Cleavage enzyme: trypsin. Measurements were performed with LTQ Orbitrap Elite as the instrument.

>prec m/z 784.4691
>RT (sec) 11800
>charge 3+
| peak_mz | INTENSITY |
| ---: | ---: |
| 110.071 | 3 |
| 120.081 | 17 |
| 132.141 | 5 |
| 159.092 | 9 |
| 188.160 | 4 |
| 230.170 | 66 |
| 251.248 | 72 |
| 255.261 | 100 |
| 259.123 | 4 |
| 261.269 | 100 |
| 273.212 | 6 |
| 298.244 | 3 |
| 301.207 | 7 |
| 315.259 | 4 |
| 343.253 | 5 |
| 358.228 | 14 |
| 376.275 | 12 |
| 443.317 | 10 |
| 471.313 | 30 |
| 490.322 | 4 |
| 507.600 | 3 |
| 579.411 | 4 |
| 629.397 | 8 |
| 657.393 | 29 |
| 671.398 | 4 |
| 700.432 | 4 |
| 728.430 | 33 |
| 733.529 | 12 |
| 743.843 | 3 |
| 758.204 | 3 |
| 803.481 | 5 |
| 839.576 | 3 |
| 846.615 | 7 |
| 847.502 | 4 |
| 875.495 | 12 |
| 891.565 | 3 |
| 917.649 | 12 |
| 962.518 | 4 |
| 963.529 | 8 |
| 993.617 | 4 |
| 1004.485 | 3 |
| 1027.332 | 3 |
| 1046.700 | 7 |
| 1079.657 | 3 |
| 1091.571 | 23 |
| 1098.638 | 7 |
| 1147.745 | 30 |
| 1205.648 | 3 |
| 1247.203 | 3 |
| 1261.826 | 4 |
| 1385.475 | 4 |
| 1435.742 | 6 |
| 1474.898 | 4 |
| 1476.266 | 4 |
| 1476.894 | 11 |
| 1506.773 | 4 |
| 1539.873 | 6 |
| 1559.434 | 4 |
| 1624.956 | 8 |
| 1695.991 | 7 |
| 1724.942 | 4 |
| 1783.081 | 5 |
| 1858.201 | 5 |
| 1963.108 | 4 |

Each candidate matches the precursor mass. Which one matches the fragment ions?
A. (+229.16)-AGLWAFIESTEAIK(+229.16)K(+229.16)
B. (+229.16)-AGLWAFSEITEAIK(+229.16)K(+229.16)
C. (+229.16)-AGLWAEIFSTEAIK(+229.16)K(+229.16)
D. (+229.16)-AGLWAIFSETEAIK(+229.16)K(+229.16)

Choose B, (+229.16)-AGLWAFSEITEAIK(+229.16)K(+229.16). Ion types: b and y; matched: 13 for A, 15 for B, 11 for C and 11 for D.

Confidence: 0.99
Explained peaks: 120.081 imm. F, 159.092 imm. W, 230.170 tag ion, 273.212 a1, 301.207 b1, 358.228 b2, 376.275 y1, 443.317 a3, 471.313 b3, 629.397 a4, 657.393 b4, 700.432 a5, 728.430 b5, 733.529 y2, 803.481 y10-H2O++, 846.615 y3, 847.502 a6, 875.495 b6, 917.649 y4, 962.518 b7, 1046.700 y5, 1091.571 b8, 1147.745 y6, 1476.894 y9